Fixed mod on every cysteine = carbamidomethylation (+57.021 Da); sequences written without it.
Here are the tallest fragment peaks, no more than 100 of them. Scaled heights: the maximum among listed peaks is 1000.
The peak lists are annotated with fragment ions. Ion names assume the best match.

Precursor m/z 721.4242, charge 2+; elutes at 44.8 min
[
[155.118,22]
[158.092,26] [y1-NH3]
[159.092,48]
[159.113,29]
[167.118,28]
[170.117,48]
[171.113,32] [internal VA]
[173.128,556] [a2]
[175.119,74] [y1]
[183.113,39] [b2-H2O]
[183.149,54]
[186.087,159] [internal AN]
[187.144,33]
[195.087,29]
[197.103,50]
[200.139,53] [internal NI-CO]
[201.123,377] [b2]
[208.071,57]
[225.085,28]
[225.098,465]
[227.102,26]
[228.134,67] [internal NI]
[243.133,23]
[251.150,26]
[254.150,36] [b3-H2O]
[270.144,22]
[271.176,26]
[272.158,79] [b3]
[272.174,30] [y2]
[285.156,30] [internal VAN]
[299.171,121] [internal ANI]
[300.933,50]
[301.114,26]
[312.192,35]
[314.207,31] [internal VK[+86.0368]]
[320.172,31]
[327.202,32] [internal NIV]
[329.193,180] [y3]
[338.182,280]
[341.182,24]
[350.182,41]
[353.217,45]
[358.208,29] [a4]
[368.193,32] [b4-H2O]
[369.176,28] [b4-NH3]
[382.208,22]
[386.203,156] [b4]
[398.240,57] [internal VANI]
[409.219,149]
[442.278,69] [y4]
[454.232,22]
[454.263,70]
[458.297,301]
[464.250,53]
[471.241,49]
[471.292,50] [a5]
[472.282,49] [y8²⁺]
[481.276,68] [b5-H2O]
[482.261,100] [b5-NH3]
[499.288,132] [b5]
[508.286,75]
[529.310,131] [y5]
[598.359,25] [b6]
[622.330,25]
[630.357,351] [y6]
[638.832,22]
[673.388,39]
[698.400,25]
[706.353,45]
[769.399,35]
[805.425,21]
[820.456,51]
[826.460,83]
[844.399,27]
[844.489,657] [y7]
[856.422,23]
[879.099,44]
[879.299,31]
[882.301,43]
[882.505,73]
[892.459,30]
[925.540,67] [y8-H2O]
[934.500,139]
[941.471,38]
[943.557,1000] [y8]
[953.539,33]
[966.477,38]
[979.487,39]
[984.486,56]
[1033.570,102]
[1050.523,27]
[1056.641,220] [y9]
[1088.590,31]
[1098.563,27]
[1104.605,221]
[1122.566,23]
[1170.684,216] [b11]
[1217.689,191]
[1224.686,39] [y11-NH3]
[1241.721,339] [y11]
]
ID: TVANIVK[+86.0368]TSLGPR
Assignment confidence: strong, 90%
Modifications: hydroxyisobutyrylation on K7
Chemical formula: C63H112N18O20
Mass error: +2.6 ppm
Matched intensity: 60%
Backbone bonds with an ion: 11 of 12
Precursor neutral mass: 1440.834 Da

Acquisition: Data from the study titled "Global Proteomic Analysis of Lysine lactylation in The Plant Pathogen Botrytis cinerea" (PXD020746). The sample: organism: Botrytis cinerea; strain: B05.10; material: mycelium; genotype: wild type; medium: YEPD; extract: anti-lactyllysine enriched tryptic peptides. Digestion: trypsin. MS2 spectra: HCD, acquired on Q Exactive HF.